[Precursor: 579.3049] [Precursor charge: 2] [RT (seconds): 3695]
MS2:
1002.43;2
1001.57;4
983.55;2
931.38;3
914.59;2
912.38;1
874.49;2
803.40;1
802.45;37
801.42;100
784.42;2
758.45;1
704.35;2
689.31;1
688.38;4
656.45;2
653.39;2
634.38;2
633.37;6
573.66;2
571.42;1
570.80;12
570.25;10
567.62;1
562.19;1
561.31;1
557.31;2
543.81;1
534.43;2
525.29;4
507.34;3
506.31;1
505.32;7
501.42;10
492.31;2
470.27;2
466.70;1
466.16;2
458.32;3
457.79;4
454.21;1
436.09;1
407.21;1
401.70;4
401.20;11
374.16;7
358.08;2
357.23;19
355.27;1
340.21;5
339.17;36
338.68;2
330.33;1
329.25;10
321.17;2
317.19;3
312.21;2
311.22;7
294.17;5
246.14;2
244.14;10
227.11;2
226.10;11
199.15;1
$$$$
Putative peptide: GVSLPAGAMGAAR
Confidence: 0.99
Error: -6.1 ppm; Matched intensity: 77%; Cleavages seen: 9 of 12; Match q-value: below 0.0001; Protein: Acyl-coenzyme A dehydrogenase (AB1Y20_016890, A0AB34I9C9); Residues: 334-346; Species: Prymnesium parvum; Residues whose order the peaks leave open: G1-V2, G7-A8, A12-R13
Fragment matches:
- 801.42: y9
- 802.45: y9 isotope
- 339.17: b4-H2O
- 357.23: b4
- 226.10: b3-H2O
- 401.20: y9 2+
- 501.42: y11 2+
- 244.14: b3
- 329.25: a4
- 570.25: prec-H2O 2+
- 505.32: y5
- 374.16: y4
- 633.37: y7
- 457.79: y10 2+
- 1001.57: y11
- 525.29: b6
- 507.34: b6-H2O
- 317.19: y3
- 704.35: y8
- 246.14: y2
- 653.39: b8
- 1002.43: y11 isotope
- 358.08: b4 isotope
- 634.38: y7 isotope
- 506.31: y5 isotope

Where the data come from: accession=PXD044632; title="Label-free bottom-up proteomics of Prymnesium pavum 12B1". Origin (species): Prymnesium parvum. Sample details: strain: 12B1; material: lyophilized cell pellet; extract: tryptic peptides (urea/SDS lysate). For digestion, trypsin was used. Setup: Orbitrap Fusion, CID. Expect fragment mass errors of up to 0.5 m/z.